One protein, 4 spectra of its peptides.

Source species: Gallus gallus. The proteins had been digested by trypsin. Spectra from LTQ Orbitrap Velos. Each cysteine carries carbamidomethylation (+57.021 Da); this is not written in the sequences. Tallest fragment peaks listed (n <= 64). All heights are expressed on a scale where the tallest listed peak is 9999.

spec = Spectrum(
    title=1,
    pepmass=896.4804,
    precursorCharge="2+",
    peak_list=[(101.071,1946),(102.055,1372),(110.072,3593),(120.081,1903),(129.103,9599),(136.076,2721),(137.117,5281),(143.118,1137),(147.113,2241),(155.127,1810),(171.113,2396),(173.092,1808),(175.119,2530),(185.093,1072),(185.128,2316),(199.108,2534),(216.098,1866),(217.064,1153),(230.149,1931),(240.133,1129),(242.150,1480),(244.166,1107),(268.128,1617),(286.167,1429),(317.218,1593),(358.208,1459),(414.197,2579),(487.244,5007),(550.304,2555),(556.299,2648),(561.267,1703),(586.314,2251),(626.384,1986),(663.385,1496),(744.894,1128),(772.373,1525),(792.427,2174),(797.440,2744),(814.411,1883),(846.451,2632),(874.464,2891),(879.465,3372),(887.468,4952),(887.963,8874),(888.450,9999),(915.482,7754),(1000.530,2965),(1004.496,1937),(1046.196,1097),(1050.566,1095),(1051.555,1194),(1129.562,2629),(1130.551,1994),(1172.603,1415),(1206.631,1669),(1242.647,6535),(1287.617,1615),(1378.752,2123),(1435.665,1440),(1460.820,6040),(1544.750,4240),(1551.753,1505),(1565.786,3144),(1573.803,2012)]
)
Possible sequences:
- TPSQK(+8.01)LESVEVVSNMK(+8.01) - 99%
Interpreted peaks: 155.127 = y1; 286.167 = y2; 487.244 = y4; 586.314 = y5; 814.411 = y7; 1000.530 = y9; 1129.562 = y10; 1242.647 = y11; 1378.752 = y12; 797.440 = y14++; 199.108 = b2; 414.197 = b4; 550.304 = b5; 663.385 = b6; 792.427 = b7; 879.465 = b8; 1206.631 = b11; 137.117 = y1-H2O; 268.128 = b3-H2O; 744.894 = b14-H2O++; 171.113 = a2; 887.468 = prec-H2O++; 887.963 = prec-NH3++; 101.071 = imm(Q); 102.055 = imm(E)

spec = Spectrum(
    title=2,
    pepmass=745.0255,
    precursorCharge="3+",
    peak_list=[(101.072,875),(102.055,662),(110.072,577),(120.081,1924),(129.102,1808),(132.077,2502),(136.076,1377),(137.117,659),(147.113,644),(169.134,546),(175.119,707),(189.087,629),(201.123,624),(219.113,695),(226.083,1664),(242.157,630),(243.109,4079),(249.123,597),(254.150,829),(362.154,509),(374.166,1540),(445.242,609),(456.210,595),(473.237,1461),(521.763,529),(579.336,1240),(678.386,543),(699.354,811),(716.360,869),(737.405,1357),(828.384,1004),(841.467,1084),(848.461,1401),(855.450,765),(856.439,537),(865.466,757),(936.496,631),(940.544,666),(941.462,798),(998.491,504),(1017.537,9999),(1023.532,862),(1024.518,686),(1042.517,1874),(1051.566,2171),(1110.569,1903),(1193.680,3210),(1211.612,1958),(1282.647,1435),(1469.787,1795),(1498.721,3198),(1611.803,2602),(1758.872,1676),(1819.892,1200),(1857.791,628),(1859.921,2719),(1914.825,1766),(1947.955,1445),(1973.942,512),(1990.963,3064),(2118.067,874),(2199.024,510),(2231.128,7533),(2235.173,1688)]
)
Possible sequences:
- NQMTFLSEATSSAQGTHSLSK(+8.01) - 99%
Interpreted peaks: 242.157 = y2; 579.336 = y5; 737.405 = y7; 865.466 = y8; 936.496 = y9; 1023.532 = y10; 1110.569 = y11; 1211.612 = y12; 1282.647 = y13; 1498.721 = y15; 1611.803 = y16; 1758.872 = y17; 1859.921 = y18; 1990.963 = y19; 243.109 = b2; 137.117 = y1-H2O; 1973.942 = y19-NH3; 226.083 = b2-NH3; 374.166 = internal SSAQ; 101.072 = imm(Q); 102.055 = imm(E); 110.072 = imm(H); 120.081 = imm(F)

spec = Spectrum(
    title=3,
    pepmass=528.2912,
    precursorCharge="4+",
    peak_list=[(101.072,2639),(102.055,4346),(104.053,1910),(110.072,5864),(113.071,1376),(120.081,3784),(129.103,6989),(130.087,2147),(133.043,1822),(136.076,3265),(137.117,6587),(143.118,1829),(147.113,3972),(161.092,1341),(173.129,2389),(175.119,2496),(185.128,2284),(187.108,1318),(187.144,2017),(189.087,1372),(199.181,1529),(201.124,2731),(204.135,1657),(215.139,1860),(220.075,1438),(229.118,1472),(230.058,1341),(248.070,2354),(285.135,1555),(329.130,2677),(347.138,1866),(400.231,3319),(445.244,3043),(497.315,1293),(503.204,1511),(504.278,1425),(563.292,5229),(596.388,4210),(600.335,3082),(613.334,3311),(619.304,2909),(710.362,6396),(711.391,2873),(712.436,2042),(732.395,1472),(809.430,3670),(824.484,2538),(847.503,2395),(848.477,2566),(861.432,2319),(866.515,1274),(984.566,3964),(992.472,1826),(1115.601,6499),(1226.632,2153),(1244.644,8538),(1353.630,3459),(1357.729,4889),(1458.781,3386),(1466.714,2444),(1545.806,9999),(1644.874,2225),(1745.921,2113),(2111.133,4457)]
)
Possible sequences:
- K(+8.01)VETVSTLEMHVATQR(+10.01)PR(+10.01) - 99%
Interpreted peaks: 185.128 = y1; 847.503 = y7; 984.566 = y8; 1115.601 = y9; 1244.644 = y10; 1357.729 = y11; 1458.781 = y12; 1545.806 = y13; 1644.874 = y14; 1745.921 = y15; 866.515 = b8; 1226.632 = y10-H2O; 101.072 = imm(Q); 102.055 = imm(E); 104.053 = imm(M); 110.072 = imm(H)

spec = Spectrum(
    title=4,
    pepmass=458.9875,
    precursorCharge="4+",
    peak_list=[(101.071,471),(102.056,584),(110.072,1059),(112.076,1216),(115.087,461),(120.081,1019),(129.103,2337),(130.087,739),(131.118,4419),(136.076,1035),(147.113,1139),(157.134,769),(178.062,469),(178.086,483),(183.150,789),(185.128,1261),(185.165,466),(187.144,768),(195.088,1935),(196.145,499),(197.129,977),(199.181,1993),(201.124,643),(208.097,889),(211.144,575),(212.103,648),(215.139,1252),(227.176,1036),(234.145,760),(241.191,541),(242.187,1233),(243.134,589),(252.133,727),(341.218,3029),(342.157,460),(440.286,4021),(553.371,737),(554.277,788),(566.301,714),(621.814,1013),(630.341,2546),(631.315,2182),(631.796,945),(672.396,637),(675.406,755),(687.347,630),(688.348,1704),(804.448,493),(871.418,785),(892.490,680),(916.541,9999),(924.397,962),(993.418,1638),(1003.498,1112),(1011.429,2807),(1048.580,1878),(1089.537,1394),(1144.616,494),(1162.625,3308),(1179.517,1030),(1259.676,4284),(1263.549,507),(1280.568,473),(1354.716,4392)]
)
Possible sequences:
- GHFSTGHAESPATIVVGR(+10.01) - 99%
Interpreted peaks: 185.128 = y1; 341.218 = y3; 440.286 = y4; 553.371 = y5; 195.088 = b2; 342.157 = b3; 924.397 = b9; 1011.429 = b10; 1179.517 = b12; 1280.568 = b13; 993.418 = b10-H2O; 102.056 = imm(E); 110.072 = imm(H); 120.081 = imm(F)

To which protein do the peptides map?
Marker of proliferation Ki-67 (MKI67, A0A8V0XI12).